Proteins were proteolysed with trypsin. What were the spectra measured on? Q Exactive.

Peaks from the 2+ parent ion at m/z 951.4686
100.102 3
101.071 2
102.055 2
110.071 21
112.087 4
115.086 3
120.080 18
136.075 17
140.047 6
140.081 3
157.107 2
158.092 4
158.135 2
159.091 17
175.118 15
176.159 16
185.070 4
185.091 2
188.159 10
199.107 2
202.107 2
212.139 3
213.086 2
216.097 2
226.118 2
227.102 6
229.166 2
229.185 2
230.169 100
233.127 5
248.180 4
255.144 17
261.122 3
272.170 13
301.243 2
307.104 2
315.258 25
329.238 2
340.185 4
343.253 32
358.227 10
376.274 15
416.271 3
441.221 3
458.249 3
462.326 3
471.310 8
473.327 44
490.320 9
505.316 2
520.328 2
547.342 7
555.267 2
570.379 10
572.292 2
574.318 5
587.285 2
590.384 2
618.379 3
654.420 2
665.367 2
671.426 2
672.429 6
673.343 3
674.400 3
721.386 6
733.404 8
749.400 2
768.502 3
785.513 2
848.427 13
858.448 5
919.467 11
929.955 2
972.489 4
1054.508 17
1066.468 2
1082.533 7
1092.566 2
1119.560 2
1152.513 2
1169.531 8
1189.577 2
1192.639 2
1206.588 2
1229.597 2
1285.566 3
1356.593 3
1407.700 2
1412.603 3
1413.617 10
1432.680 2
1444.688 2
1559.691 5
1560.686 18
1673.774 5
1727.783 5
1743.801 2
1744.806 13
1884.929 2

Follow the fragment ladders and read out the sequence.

From precursor m/z 951.4686 and charge 2+, the neutral mass comes to 1900.923 Da.

From the C-terminus, the y series, with water plus one proton (19.018) as its origin:
y1 175.118: +156.100 = R
y2 272.170: +97.052 = P
y3 458.249: +186.079 = W
y4 572.292: +114.043 = N
y5 673.343: +101.051 = T
y 1054.508: +381.165 = an unread stretch
y 1169.531: +115.023 = D
y 1559.691: +390.160 = an unread stretch
Last y ion to whole peptide (MH+): 342.24 = L/I with the terminal +229.16

b series, N-terminal residue first, counted from a proton (1.007):
b1 343.253: +342.246 = L/I with the terminal +229.16
b2 490.320: +147.067 = F
b3 547.342: +57.022 = G
b4 618.379: +71.037 = A
b5 733.404: +115.025 = D
b6 848.427: +115.023 = D
b7 919.467: +71.040 = A
b8 1082.533: +163.066 = Y
b9 1229.597: +147.064 = F
b11 1444.688: +215.091 = a gap that may be N + T, or Q + S (this step gives no order)
From the last b ion to the whole peptide (MH+, less water): 439.23 = an unread stretch

Match: (tmt)-LFGADDAYFTNWPR, calculated mass 1900.931 Da. The masses do not tell L from I, so that choice is not read from the ladders.

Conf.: 0.99
Fragment annotation: immonium R-NH3 at 112.087, immonium F at 120.080, immonium Y at 136.075, y1-H2O at 157.107, y1-NH3 at 158.092, immonium W at 159.091, y1 at 175.118, intact tag at 230.169, y2-NH3 at 255.144, y2 at 272.170, a1 at 315.258, b1 at 343.253, y3-NH3 at 441.221, y3 at 458.249, a2 at 462.326, b2 at 490.320, b3 at 547.342, y4-NH3 at 555.267, y4 at 572.292, a4 at 590.384, b4 at 618.379, y5 at 673.343, b5 at 733.404, b6 at 848.427, b7 at 919.467, y8 at 1054.508, b8 at 1082.533, y9-NH3 at 1152.513, y9 at 1169.531, b9 at 1229.597, b11 at 1444.688, y13 at 1559.691